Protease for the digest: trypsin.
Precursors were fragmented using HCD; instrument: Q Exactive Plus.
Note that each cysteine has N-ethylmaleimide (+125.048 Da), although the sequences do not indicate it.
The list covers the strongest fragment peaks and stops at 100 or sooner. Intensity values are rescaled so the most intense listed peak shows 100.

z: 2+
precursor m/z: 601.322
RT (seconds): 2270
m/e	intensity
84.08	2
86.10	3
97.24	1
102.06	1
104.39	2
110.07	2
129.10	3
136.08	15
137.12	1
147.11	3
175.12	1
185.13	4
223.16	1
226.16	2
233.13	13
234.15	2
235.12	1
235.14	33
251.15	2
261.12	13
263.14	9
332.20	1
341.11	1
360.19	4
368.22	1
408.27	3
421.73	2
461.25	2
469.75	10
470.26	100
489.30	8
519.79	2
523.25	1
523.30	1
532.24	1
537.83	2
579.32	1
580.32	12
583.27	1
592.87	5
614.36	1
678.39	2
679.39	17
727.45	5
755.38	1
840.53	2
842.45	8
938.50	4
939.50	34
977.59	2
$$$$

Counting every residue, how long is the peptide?
Residue count: 10.

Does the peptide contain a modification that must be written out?
Yes, namely a heavy SILAC label on K9 and a heavy SILAC label on R10.

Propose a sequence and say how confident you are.
YVPYVGDSK[Label:13C(6)15N(2)]R[Label:13C(6)15N(4)], probability 99%

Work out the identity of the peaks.
y1 185.13, y3 408.27, y4 523.30, y5 580.32, y6 679.39, y7 842.45, y7^2 421.73, y8 939.50, y8^2 470.26, y9^2 519.79, b2 263.14, b3 360.19, b4 523.25, y8-H2O^2 461.25, a2 235.14, a3 332.20, internal PY-CO 233.13, internal PY 261.12, internal PYVGD 532.24, Imm-Y 136.08